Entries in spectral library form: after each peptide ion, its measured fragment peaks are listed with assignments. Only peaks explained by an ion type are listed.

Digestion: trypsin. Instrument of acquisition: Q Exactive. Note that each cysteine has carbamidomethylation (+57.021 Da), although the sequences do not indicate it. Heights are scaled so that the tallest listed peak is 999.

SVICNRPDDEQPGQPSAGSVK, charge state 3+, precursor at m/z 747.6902
159.114(530) = a2
187.109(356) = b2
283.142(287) = int. QPG
300.192(38) = b3
390.238(54) = y4
461.276(45) = y5
464.250(417) = y10 2+
519.277(50) = y11-H2O 2+
585.221(35) = int. PDDEQ
627.353(38) = y7-H2O
645.360(999) = y7
713.340(35) = b6-NH3
730.371(47) = b6
773.421(37) = y8
830.440(167) = y9
891.432(41) = y17 2+
909.487(36) = y10-H2O
927.494(881) = y10
942.456(39) = b8
962.930(125) = y18-NH3 2+
971.447(193) = y18 2+
1019.478(112) = y19-NH3 2+
1027.985(196) = y19 2+
1057.479(109) = b9
1186.523(240) = b10
1286.589(110) = a11
1314.579(505) = b11
Est. probability: 99%

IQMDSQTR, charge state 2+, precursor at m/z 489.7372
84.045(14) = Q-NH3 immonium
86.097(999) = L/I immonium
101.072(37) = Q immonium
104.054(40) = M immonium
158.093(15) = y1-NH3
175.120(74) = y1
214.156(21) = a2
225.124(98) = b2-NH3
242.151(232) = b2
259.142(19) = y2-NH3
276.169(33) = y2
404.227(23) = y3
424.192(184) = y7-H2O 2+
606.287(189) = y5
737.328(596) = y6
848.361(129) = y7-NH3
865.389(116) = y7
Est. probability: 99%

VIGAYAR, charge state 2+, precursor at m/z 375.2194
72.082(626) = V immonium
86.097(884) = L/I immonium
112.088(15) = R-NH3 immonium
136.077(69) = Y immonium
158.094(21) = y1-NH3
171.114(17) = int. IG
175.120(149) = y1
185.166(832) = a2
213.161(127) = b2
229.131(55) = y2-NH3
235.111(15) = int. AY
246.159(25) = y2
270.183(20) = b3
292.131(53) = int. GAY
325.685(14) = y6 2+
363.169(18) = int. GAYA
392.194(40) = y3-NH3
409.222(37) = y3
480.259(39) = y4
520.258(32) = y5-NH3
537.282(999) = y5
650.365(129) = y6
Est. probability: 99%

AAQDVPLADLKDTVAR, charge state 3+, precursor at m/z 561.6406
143.082(160) = b2
175.120(49) = y1
183.150(101) = int. PL-CO
187.109(57) = int. DV-CO
197.129(12) = int. VP
200.104(43) = int. AQ
211.145(74) = int. PL
215.104(17) = int. DV
243.147(11) = a3
244.094(142) = int. QD
246.157(17) = y2
271.141(34) = b3
282.183(44) = int. PLA
312.156(20) = int. DVP
315.131(50) = int. AQD
343.163(50) = int. QDV
345.202(16) = y6 2+
386.167(67) = b4
397.213(92) = int. PLAD
401.745(114) = y7 2+
440.217(14) = int. QDVP
446.275(75) = y4
459.259(28) = y8 2+
494.778(119) = y9 2+
510.293(21) = int. PLADL
551.320(115) = y10 2+
590.842(29) = y11-H2O 2+
599.846(999) = y11 2+
638.389(12) = int. PLADLK
649.381(103) = y12 2+
689.398(90) = y6
706.895(114) = y13 2+
761.917(13) = y14-H2O 2+
762.411(131) = y14-NH3 2+
770.920(18) = y14 2+
802.483(84) = y7
917.510(112) = y8
988.546(165) = y9
1101.632(53) = y10
1198.687(148) = y11
Est. probability: 99%

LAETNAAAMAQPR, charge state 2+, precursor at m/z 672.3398
102.056(72) = E immonium
157.134(325) = a2
175.120(49) = y1
185.129(532) = b2
201.088(74) = int. AE
213.088(64) = int. ET-H2O
216.099(80) = int. TN
231.099(55) = int. ET
255.146(177) = y2-NH3
257.127(39) = int. NAA
272.173(305) = y2
284.125(33) = int. AET-H2O
286.178(30) = a3
287.137(82) = int. TNA
302.137(73) = int. AET
314.173(162) = b3
358.175(28) = int. TNAA
397.213(38) = b4-H2O
400.232(124) = y3
415.222(64) = b4
416.182(46) = int. AETN
471.269(268) = y4
511.253(17) = b5-H2O
512.238(81) = b5-NH3
529.264(32) = b5
582.293(29) = b6-H2O
583.275(68) = b6-NH3
600.304(55) = b6
602.311(378) = y5
654.317(31) = b7-NH3
744.386(999) = y7
815.423(485) = y8
912.432(17) = y9-NH3
929.465(476) = y9
1013.484(44) = y10-NH3
1030.516(445) = y10
1159.559(170) = y11
1230.603(77) = y12
Est. probability: 99%